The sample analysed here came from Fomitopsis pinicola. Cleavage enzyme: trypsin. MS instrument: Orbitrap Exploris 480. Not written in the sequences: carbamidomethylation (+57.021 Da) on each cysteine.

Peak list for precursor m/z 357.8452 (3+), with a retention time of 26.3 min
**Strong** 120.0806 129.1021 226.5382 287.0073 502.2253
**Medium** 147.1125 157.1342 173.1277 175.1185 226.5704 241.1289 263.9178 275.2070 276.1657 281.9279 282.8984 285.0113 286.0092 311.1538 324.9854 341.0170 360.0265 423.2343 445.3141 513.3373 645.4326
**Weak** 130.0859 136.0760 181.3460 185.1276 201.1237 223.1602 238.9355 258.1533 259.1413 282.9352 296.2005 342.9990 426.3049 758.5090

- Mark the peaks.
  120.0806 imm(F); 175.1185 y1; 241.1289 b2-NH3; 258.1533 b2; 259.1413 y2-NH3; 276.1657 y2; 423.2343 y3; 502.2253 b4

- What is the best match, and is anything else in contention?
  TREDFFTR
Posterior probability: 99%
Likely interfering peptide: KALLSLGLKK, charge 3, m/z 357.58; its peaks: 147.1125 y1; 275.2070 y2; 426.3049 b4; 445.3141 y4; 513.3373 b5; 645.4326 y6; 758.5090 y7